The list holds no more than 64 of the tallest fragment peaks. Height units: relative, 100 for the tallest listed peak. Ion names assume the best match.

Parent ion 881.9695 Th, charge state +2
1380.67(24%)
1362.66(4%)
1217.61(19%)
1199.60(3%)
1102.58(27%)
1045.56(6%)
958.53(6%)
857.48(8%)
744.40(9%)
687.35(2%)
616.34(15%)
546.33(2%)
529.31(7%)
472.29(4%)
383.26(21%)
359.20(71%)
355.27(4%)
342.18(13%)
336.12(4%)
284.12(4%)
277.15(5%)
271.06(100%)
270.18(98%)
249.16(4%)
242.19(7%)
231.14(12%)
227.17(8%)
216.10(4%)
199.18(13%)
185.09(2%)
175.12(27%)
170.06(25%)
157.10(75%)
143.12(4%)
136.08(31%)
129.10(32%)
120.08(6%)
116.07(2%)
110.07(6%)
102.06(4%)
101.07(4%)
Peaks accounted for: 175.12 [y1], 359.20 [y3], 472.29 [y4], 529.31 [y5], 616.34 [y6], 744.40 [y7], 857.48 [y8], 958.53 [y9], 1045.56 [y10], 1102.58 [y11], 1217.61 [y12], 1380.67 [y13], 157.10 [b1], 270.18 [b2], 383.26 [b3], 546.33 [b4], 342.18 [y3-NH3], 1199.60 [y12-H2O], 1362.66 [y13-H2O], 129.10 [a1], 242.19 [a2], 355.27 [a3], 185.09 [internal PS], 199.18 [internal LI-CO], 216.10 [internal QS], 227.17 [internal LI], 249.16 [internal IY-CO], 277.15 [internal IY], 336.12 [internal YDG], 101.07 [Imm-Q], 136.08 [Imm-Y]
Interpretation: (+43.01)-LLIYDGSTLQSGIPSR
Match confidence: 0.90
Runners-up: n/a
PTMs: carbamylation on the N-terminus
Formula: C77H127N21O26
Explained intensity: 77%
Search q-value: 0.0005
Precursor neutral mass: 1761.924 Da
Order taken from the database: P14-S15

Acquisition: The sample analysed here came from Rattus norvegicus. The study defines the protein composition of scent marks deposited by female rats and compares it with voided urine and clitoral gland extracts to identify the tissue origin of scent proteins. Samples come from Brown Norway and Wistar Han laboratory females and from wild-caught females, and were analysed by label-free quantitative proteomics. Conditions of this sample: method: nanoLC-MS/MS, data-dependent acquisition, label-free. The digesting enzyme was trypsin.